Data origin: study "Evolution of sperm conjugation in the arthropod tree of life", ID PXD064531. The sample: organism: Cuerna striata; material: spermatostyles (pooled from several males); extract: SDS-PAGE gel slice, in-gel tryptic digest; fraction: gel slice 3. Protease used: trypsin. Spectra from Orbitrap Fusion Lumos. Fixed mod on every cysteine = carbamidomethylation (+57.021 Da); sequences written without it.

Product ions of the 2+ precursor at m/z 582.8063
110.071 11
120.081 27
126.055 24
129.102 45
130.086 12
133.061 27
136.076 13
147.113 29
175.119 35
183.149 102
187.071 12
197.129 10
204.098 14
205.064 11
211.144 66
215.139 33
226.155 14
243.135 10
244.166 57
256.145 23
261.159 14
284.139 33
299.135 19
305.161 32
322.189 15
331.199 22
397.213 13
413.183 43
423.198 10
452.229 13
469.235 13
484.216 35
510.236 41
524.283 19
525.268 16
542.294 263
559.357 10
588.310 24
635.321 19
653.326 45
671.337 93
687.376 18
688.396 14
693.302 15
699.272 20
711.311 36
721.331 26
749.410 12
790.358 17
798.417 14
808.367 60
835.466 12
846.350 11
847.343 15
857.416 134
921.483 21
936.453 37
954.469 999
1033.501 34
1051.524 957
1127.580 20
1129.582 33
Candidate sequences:
* IPPWEPNSPK (very high, 99%)
PTMs: none | Molecular formula: C55H81N13O15 | Monoisotopic mass: 1163.5975 Da | Mass error: +0.5 ppm | Cleavages seen: 8 of 9
Interpreted peaks:
| m/z | ion |
|---|---|
| 954.47 | y8+ |
| 1051.52 | y9+ |
| 542.29 | y5+ |
| 857.42 | y7+ |
| 183.15 | a2+ |
| 671.34 | y6+ |
| 211.14 | b2+ |
| 244.17 | y2+ |
| 653.33 | y6-H2O+ |
| 129.10 | y1-H2O+ |
| 413.18 | PWE internal |
| 510.24 | PPWE internal |
| 936.45 | y8-H2O+ |
| 711.31 | PWEPNS internal |
| 284.14 | PW internal |
| 147.11 | y1+ |
| 721.33 | PPWEPN internal |
| 256.15 | PW-CO internal |
| 331.20 | y3+ |
| 524.28 | y5-H2O+ |
| 299.14 | PNS internal |
| 525.27 | y5-NH3+ |
| 226.16 | y2-H2O+ |
| 130.09 | y1-NH3+ |